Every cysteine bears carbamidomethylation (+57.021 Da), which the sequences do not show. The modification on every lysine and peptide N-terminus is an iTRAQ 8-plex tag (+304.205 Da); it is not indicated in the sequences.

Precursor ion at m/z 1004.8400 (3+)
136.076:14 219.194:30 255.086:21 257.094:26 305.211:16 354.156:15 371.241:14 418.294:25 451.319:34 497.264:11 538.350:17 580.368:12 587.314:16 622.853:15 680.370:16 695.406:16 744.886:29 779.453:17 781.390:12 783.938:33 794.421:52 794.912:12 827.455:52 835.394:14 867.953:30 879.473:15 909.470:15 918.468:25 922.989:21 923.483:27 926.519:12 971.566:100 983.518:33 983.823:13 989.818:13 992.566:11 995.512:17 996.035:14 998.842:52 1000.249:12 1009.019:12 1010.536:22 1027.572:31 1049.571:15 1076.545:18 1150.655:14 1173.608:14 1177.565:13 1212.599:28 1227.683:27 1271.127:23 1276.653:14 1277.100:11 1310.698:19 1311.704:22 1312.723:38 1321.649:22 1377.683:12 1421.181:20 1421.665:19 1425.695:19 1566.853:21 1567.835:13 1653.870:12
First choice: ISLAEFHAADEVFTTGTM(ox)GELTPVR, 0.90
Modified residues: oxidation on M18
Theoretical neutral mass: 3011.5217 Da
Error: -7.8 ppm
Source protein: Branched-chain amino acid aminotransferase (PHATRDRAFT_50806, B7FUI1)
Residues whose order the peaks leave open: S2-A9, G16-T17, M18-L21, P23-R25
Peak annotations: 794.421 is b12(2+); 998.842 is precursor-18(3+); 983.518 is precursor-64(3+); 867.953 is b13(2+); 744.886 is b11(2+); 918.468 is y8; 418.294 is b1; 1271.127 is b21(2+); 1321.649 is b22(2+); 1425.695 is y13; 1076.545 is y10; 680.370 is b10(2+); 305.211 is tag ion; 909.470 is b14-18(2+); 622.853 is b9(2+); 371.241 is y3; 1177.565 is y11

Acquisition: The biological source of the sample is Phaeodactylum tricornutum. Conditions of this sample: material: cells. Proteins were subjected to digestion with trypsin. Instrument used: LTQ Orbitrap Velos.